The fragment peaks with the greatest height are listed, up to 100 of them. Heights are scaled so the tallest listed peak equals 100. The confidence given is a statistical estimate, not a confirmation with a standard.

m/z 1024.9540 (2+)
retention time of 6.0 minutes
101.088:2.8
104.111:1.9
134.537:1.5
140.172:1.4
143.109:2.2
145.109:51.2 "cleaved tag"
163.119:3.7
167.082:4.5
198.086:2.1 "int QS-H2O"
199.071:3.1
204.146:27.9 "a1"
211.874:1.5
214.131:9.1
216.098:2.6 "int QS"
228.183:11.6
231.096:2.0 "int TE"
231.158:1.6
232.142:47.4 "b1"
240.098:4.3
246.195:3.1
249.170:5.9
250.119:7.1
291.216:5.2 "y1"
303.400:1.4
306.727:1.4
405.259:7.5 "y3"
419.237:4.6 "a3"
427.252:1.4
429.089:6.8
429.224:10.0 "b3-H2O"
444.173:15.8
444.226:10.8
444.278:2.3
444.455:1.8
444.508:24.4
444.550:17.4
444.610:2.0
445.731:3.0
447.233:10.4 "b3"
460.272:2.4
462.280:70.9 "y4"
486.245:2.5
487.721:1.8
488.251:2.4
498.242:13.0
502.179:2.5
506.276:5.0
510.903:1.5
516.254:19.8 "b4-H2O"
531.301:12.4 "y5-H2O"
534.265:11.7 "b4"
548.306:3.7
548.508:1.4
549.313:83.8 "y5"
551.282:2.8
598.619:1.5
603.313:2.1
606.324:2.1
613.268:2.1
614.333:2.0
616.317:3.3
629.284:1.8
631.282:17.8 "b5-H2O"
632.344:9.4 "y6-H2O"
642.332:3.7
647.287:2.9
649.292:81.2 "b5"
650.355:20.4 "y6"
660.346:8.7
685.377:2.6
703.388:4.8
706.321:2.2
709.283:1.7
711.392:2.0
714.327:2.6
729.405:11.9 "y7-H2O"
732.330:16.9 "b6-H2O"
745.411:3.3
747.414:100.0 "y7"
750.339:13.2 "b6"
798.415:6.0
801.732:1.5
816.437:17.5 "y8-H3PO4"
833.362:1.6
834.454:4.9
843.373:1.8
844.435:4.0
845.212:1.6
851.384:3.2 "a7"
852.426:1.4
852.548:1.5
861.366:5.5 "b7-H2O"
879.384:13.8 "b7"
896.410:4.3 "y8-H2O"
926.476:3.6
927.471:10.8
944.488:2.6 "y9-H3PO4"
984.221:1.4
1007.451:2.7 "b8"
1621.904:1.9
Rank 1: [iTRAQ4plex]-SQSSDTEQQS[Phospho]PTSGGGK[iTRAQ4plex] (very strong, 99%)
Elemental formula: C72[13C]6H130N23[15N]2O37P | Error: -0.2 ppm | Bond coverage: 13 of 16

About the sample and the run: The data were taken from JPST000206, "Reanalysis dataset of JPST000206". This one is from Homo sapiens. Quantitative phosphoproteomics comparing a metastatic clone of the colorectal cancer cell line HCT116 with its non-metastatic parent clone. Cleavage enzyme: trypsin. The instrument used was LTQ Orbitrap Velos.